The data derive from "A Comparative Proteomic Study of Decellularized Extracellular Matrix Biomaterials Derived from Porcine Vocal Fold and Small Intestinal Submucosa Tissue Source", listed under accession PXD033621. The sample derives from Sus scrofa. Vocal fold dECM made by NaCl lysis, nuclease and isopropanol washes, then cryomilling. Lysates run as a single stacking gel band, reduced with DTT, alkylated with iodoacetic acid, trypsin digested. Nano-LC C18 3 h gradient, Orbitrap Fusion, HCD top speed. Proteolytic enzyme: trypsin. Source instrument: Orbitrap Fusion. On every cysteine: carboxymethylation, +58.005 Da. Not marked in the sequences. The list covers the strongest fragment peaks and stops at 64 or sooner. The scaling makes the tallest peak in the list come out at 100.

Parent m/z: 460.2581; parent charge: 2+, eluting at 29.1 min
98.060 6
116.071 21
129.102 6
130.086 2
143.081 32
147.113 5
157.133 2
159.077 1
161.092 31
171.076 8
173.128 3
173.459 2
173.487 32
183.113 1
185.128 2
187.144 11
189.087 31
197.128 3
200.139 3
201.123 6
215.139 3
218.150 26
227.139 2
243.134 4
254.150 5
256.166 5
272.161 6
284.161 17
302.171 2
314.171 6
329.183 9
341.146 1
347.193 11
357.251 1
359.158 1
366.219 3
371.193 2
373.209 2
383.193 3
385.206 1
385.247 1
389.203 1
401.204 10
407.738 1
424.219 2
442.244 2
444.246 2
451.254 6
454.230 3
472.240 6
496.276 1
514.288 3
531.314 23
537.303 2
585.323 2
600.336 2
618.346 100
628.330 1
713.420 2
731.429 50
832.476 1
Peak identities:
y1-H2O+	129.102
y1-NH3+	130.086
y1+	147.113
AL-CO internal	157.133
SA internal	159.077
a2+	161.092
b2-H2O+	171.076
AL internal	185.128
TI-CO internal	187.144
b2+	189.087
TI-H2O internal	197.128
y2-H2O+	200.139
y2-NH3+	201.123
TI internal	215.139
y2+	218.150
LE internal	243.134
ISA-H2O internal	254.150
ISA internal	272.161
b3-H2O+	284.161
b3+	302.171
ALE internal	314.171
y3-H2O+	329.183
y3+	347.193
y7++	366.219
b4-H2O+	371.193
TISA internal	373.209
ALEA internal	385.206
ISAL internal	385.247
b4+	389.203
SALE internal	401.204
y8-H2O++	407.738
parent-H2O++	451.254
y5-NH3+	514.288
y5+	531.314
y6-H2O+	600.336
y6+	618.346
y7-H2O+	713.420
y7+	731.429
y8+	832.476
Peptide: STISALEAK
How sure: firm, 99%
Calculated mass: 918.5022 Da; Bonds covered: 7 of 8; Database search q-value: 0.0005; Order not shown by the fragments: A5-L6